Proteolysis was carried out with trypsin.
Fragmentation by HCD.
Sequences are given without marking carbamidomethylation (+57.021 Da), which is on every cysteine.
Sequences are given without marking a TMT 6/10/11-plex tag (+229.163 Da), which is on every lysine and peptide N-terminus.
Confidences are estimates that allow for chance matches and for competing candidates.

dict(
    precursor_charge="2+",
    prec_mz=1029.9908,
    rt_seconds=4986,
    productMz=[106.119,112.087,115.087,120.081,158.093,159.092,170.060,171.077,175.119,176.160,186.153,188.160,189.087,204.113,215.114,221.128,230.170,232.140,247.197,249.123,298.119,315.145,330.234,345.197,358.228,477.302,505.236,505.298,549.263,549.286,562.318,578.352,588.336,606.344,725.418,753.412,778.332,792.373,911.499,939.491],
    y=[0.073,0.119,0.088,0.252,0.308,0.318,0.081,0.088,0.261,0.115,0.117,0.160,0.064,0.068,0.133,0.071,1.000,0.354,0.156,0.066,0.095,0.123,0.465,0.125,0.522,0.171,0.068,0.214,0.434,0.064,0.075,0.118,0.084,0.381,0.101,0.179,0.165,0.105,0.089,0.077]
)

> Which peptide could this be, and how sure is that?
QFTFWQVDNDTSEGR, almost certain, 99%

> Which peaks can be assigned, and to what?
112.087: Imm-R-NH3
120.081: Imm-F
158.093: y1-NH3
159.092: Imm-W
171.077: int(TS-H2O)
175.119: y1
189.087: int(TS)
215.114: y2-NH3
221.128: int(FT-CO)
230.170: whole tag
232.140: y2
249.123: int(FT)
315.145: int(WQ)
330.234: a1
358.228: b1
477.302: a2
505.298: b2
549.263: y5
578.352: a3
588.336: b3-H2O
606.344: b3
725.418: a4
753.412: b4
778.332: y7
911.499: a5
939.491: b5

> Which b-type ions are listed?
b1, b2, b3, b4 and b5.

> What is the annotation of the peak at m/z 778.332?
m/z 778.332 is assigned as y7, that is, the last 7 residues (NDTSEGR), charge 1+.